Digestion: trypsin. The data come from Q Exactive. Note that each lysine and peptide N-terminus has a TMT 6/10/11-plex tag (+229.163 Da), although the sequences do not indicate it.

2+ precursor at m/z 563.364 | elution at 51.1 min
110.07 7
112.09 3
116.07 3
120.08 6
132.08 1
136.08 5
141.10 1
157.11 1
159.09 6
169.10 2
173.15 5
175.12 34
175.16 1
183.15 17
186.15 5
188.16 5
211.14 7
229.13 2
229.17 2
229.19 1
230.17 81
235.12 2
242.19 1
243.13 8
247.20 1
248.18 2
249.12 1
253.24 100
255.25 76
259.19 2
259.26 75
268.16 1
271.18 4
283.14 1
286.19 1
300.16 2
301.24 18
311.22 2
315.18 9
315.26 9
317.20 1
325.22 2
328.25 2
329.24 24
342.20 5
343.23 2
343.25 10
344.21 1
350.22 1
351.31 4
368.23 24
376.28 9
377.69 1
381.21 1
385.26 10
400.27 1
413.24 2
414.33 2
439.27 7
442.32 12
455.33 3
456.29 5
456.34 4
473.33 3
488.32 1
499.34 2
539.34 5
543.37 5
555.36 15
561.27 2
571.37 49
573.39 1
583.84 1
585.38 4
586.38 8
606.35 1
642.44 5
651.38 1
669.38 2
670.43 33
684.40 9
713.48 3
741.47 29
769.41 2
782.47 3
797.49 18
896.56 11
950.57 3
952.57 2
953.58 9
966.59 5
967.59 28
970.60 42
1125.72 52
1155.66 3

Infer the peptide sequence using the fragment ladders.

Precursor: m/z 563.364; charge: 2+; neutral mass: 1124.713 Da.

y series | from C-terminus | start H2O + H+ (19.018):
y1 175.12: +156.10 = R
y3 385.26: +210.14 = a gap that may be L/I + P (this step gives no order)
y4 456.29: +71.03 = A
y5 555.36: +99.07 = V
y6 684.40: +129.04 = E
y7 797.49: +113.09 = L/I
Taking the last y ion from MH+ leaves 328.23 = V with the terminal +229.16

Stepping through the b ions from the N-terminus, beginning from a proton (1.007):
b1 329.24: +328.23 = V with the terminal +229.16
b2 442.32: +113.08 = L/I
b3 571.37: +129.05 = E
b4 670.43: +99.06 = V
b5 741.47: +71.04 = A
How far from the last b ion to MH+ minus water? 366.24 = residues left unassigned

Together the steps give VLEVA<210.14>R, with each open stretch written as its mass. Read L as L or I.

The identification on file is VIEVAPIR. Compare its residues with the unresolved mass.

The gap of 210.14 is PI, calculated 210.137.
Total: 1124.712 Da calculated, 1124.713 Da from the precursor.

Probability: 0.99
Ion assignments: y1 = 175.12, y3 = 385.26, y4 = 456.29, y5 = 555.36, y6 = 684.40, y7 = 797.49, b1 = 329.24, b2 = 442.32, b3 = 571.37, b4 = 670.43, b5 = 741.47, y1-H2O = 157.11, y2-NH3 = 271.18, y3-NH3 = 368.23, y4-NH3 = 439.27, a1 = 301.24, a2 = 414.33, a3 = 543.37, a4 = 642.44, a5 = 713.48, precursor = 1125.72, int VAP = 268.16, int EVA = 300.16, int IEV = 342.20, int IEVA = 413.24, Imm-R-NH3 = 112.09, tag ion = 230.17